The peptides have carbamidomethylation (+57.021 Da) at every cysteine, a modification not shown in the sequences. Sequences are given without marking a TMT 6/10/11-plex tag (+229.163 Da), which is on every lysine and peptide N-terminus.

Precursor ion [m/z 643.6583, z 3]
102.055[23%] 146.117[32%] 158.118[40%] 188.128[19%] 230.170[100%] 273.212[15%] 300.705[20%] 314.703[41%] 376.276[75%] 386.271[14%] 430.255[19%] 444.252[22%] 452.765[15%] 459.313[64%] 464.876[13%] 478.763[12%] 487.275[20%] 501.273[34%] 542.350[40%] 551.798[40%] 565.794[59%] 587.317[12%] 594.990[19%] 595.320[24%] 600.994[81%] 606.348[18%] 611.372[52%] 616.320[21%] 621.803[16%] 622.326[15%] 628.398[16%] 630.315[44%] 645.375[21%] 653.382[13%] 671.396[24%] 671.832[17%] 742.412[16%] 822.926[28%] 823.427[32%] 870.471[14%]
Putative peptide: RLEMQNEEM[+15.9949]M[+15.9949]K
Certainty: firm
Chemical formula: C73[13C]8H139N19[15N]2O26S3 | Calculated monoisotopic mass: 1927.9571 Da | Error: -2.1 ppm | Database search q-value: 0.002 | Order not shown by the fragments: L2-E3, M4-Q5
Identified fragments: immonium E (102.055); tag ion (230.170); b3 2+ (314.703); y1 (376.276); b1 (386.271); b5 2+ (444.252); y2-CH4SO (459.313); b6 2+ (501.273); b7 2+ (565.794); y3-CH4SO (606.348); b3-NH3 (611.372); b8-NH3 2+ (621.803); p-CH4SO 3+ (622.326); b3 (628.398); b8 2+ (630.315); b4-NH3 (742.412); b5-NH3 (870.471)

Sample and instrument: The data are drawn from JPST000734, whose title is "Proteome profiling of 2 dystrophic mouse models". The specimen is from Mus musculus. Sample details: strain: C57BL/6 background; material: tibialis anterior muscle; health: mixed: healthy and Duchenne muscular dystrophy models; multiplexed genotypes: wild type, mdx, mdx52 (3 mice each); fraction: IEF fraction 71. Proteolysis: trypsin. Precursors were fragmented using HCD; instrument: Q Exactive.